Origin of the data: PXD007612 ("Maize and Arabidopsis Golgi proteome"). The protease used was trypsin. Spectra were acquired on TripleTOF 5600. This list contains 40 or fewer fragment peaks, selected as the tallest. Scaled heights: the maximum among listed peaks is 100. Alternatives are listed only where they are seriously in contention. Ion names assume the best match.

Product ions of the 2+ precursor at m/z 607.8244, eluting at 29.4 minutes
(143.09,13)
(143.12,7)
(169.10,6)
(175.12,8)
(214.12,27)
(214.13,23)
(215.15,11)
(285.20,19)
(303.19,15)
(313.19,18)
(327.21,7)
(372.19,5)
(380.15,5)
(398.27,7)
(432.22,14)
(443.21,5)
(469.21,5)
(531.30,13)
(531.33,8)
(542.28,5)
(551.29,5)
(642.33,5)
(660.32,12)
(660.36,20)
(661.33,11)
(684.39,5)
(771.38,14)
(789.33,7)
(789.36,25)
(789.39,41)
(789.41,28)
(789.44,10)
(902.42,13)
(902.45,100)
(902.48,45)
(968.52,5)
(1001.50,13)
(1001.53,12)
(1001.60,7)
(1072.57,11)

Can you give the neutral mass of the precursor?
1213.634 Da, the result of (m/z minus 1.00728) times 2.

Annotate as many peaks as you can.
175.12 → y1 +R
432.22 → y3 +EQ
531.30 → y4 +V
660.32 → y5 +E
789.36 → y6 +E
902.45 → y7 +I
1001.53 → y8 +V
1072.57 → y9 +A
143.09 → b2 +AA
214.12 → b3 +A
313.19 → b4 +V
642.33 → y5-H2O
771.38 → y6-H2O
443.21 → y7-NH3^2
285.20 → a4

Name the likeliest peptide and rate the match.
AAAVIEEVEQR
ID confidence: firm, 99%

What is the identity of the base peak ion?
m/z 902.45 represents y7, namely the last 7 residues (IEEVEQR), charge 1+.

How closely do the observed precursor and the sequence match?
From the calculated m/z, 607.8224, an error of +3.3 ppm follows.

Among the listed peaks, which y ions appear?
y1, y3, y4, y5, y6, y7, y8 and y9.

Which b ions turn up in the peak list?
b2, b3 and b4.